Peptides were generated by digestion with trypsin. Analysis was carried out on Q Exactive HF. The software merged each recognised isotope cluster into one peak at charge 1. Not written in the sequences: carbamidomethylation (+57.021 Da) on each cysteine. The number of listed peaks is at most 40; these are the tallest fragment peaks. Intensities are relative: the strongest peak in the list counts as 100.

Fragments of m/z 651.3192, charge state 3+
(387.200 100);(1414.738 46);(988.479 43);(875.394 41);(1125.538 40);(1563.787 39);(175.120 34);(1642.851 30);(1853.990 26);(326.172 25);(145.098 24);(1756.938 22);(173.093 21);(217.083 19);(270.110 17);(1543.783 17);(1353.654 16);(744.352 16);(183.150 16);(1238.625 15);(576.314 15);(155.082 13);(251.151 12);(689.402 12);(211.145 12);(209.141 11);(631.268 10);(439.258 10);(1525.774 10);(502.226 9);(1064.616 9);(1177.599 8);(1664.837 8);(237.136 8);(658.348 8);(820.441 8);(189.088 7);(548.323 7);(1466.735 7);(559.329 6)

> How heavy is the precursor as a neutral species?
Computed: 1950.936 Da. Method: (m/z − 1.00728) × 3.

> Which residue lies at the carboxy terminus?
Arginine, symbol R.

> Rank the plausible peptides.
ATDTPLDLHLMIEDPDR
Match probability: 99%

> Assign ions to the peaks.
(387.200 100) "y3";(1414.738 46) "?";(988.479 43) "y8";(875.394 41) "y7";(1125.538 40) "y9";(1563.787 39) "y13";(175.120 34) "y1";(1642.851 30) "?";(1853.990 26) "?";(326.172 25) "PLD internal";(145.098 24) "a2";(1756.938 22) "?";(173.093 21) "b2";(217.083 19) "TD internal";(270.110 17) "b3-H2O";(1543.783 17) "?";(1353.654 16) "y11";(744.352 16) "y6";(183.150 16) "PL-CO internal";(1238.625 15) "y10";(576.314 15) "PLDLH internal";(155.082 13) "b2-H2O";(251.151 12) "LH internal";(689.402 12) "PLDLHL internal";(211.145 12) "PL internal";(209.141 11) "?";(631.268 10) "y5";(439.258 10) "PLDL internal";(1525.774 10) "?";(502.226 9) "y4";(1064.616 9) "?";(1177.599 8) "?";(1664.837 8) "y14";(237.136 8) "?";(658.348 8) "?";(820.441 8) "?";(189.088 7) "TD-CO internal";(548.323 7) "?";(1466.735 7) "y12";(559.329 6) "?"

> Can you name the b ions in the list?
b2.

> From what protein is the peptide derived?
Ribulose-phosphate 3-epimerase (rpe, A0ABY3ZBL3), residues 55 to 71.